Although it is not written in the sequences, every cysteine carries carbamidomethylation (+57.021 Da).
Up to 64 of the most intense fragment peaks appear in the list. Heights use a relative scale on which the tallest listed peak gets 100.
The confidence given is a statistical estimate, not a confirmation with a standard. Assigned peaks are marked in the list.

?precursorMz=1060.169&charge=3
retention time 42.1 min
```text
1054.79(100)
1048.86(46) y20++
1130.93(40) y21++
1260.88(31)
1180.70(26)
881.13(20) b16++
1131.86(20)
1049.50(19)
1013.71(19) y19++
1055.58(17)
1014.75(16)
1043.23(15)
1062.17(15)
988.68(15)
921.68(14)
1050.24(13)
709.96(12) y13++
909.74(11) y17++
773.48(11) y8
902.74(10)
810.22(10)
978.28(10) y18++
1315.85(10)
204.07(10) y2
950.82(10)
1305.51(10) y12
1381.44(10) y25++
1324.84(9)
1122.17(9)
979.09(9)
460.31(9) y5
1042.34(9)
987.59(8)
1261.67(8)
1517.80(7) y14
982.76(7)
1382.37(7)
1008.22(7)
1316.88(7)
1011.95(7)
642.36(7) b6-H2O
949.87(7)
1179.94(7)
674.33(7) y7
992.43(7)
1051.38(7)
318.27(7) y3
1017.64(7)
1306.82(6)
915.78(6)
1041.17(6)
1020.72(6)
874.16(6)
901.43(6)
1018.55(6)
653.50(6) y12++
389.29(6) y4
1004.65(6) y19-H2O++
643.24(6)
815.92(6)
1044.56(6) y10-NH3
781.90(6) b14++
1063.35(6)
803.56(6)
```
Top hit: ESNSNQCVYAAHNSVVIDECKVTLAANGK, probability 99%
PTMs: only the fixed ones
Molecular formula: C131H212N40O48S2
Calculated mass: 3177.4819 Da
Bonds covered: 16 of 28
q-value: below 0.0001
Observed mass: 3177.485 Da
Stretches of unproven order: E1-S4, N5-V8, N13-S14, D18-K21, T23-L24, G28-K29

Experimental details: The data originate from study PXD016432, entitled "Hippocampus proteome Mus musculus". The sample under study is from Mus musculus. Protease used: trypsin. Data were collected with HCD fragmentation on Orbitrap Fusion ETD. Fragments were measured at unit resolution, so match them within 0.5 m/z.